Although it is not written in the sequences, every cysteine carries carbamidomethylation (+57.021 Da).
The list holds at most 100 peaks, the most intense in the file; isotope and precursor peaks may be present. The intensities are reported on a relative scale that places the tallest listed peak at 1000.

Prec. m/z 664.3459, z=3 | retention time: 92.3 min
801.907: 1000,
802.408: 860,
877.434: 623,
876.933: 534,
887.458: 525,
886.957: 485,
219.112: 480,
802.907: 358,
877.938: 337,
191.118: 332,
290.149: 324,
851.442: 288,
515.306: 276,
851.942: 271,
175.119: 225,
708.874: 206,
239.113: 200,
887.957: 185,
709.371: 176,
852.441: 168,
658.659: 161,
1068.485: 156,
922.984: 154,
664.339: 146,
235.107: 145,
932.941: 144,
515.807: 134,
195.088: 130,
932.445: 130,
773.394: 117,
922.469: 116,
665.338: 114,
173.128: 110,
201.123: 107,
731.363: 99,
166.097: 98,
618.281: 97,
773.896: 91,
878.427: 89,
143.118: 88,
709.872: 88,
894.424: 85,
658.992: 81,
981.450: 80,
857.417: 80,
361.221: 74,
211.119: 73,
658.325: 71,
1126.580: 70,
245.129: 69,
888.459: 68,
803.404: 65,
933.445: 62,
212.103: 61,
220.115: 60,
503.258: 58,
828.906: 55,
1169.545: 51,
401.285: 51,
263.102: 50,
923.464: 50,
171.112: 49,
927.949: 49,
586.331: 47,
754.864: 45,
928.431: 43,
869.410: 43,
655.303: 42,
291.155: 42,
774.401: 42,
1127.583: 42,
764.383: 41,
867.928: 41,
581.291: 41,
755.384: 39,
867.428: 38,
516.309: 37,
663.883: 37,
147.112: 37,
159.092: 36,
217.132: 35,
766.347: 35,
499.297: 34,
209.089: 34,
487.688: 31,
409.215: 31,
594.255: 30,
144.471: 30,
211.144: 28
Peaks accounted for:
175.119 y1
401.285 y3
515.306 y8^2+
708.874 y12^2+
773.394 y13^2+
801.907 y14^2+
851.442 y15^2+
886.957 y16^2+
922.469 y17^2+
219.112 b2
290.149 b3
764.383 y13-H2O^2+
191.118 a2
664.339 precursor^3+
143.118 int(AV-CO)
171.112 int(AV)
220.115 b2 M+1
291.155 b3 M+1
515.807 y8^2+ M+1
516.309 y8^2+ M+2
709.371 y12^2+ M+1
709.872 y12^2+ M+2
773.896 y13^2+ M+1
774.401 y13^2+ M+2
802.408 y14^2+ M+1
802.907 y14^2+ M+2
803.404 y14^2+ M+3
851.942 y15^2+ M+1
852.441 y15^2+ M+2
887.458 y16^2+ M+1
887.957 y16^2+ M+2
888.459 y16^2+ M+3
Shortlist:
  FAAVGEGTNDTRLEELIR (firm, 99%)
Share of listed intensity explained: 58% | Bond coverage: 9 of 17 | Protein: Stress adaptation protein (BATR1942_20075, A0ABM5M413) | Residues: 179-196 | Protein's organism: Bacillus atrophaeus | Precursor neutral mass: 1990.016 Da | Order taken from the database: G7-D10, T11-E15

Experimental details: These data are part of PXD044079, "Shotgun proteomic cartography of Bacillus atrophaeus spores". Species sampled: Bacillus atrophaeus ATCC 9372. The sample: strain: ATCC 9372; material: spores; extract: SDS-PAGE single band, trypsin digest. Digestion was done with trypsin. Acquired on Q Exactive HF.